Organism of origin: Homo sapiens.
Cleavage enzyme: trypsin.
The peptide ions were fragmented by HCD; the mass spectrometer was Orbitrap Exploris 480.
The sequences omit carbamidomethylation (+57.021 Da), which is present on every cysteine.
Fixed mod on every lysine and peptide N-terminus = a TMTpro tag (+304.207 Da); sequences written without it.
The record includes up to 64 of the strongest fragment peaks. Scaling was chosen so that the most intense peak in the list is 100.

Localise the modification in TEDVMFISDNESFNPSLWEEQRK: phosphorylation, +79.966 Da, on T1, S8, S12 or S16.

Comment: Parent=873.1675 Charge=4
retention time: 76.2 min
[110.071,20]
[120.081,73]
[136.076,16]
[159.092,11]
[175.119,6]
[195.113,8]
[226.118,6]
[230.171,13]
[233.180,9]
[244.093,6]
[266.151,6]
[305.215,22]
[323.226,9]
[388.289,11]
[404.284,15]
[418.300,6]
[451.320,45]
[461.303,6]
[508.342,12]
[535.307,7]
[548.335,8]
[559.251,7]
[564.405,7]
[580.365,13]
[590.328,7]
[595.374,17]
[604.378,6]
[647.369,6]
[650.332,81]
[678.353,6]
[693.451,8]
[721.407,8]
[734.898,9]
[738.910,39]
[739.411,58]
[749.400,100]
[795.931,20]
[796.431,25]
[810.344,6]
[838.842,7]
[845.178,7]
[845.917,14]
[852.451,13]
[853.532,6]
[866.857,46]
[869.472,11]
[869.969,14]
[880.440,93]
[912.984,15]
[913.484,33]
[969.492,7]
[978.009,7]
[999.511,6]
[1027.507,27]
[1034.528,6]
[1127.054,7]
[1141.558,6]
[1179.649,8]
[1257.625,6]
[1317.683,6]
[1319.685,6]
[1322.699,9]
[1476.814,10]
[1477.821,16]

Looking at y12++ at 912.984 and y14++ at 1034.528, the match is with S8, not with S12. When tested against b3 at 650.332, b4 at 749.400 and b5 at 880.440, the placement at S8 holds and the placement at T1 does not. The fragment evidence, y9++ at 738.910, y10++ at 795.931 and y12++ at 912.984, agrees with S8 but not with S16. S8 carries the modification: TEDVMFIS(ph)DNESFNPSLWEEQRK.

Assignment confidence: secure, 98%
Peak identities: 120.081 is imm. F, 159.092 is imm. W, 244.093 is int(NE), 305.215 is intact tag, 451.320 is y1, 535.307 is b2, 590.328 is y6++, 650.332 is b3, 721.407 is a4, 738.910 is y9++, 739.411 is y9++ isotope, 749.400 is b4, 795.931 is y10++, 796.431 is y10++ isotope, 852.451 is a5, 869.472 is y11++, 869.969 is y11++ isotope, 880.440 is b5, 912.984 is y12++, 913.484 is y12++ isotope, 999.511 is a6, 1027.507 is b6, 1034.528 is y14++, 1179.649 is y6, 1476.814 is y9, 1477.821 is y9 isotope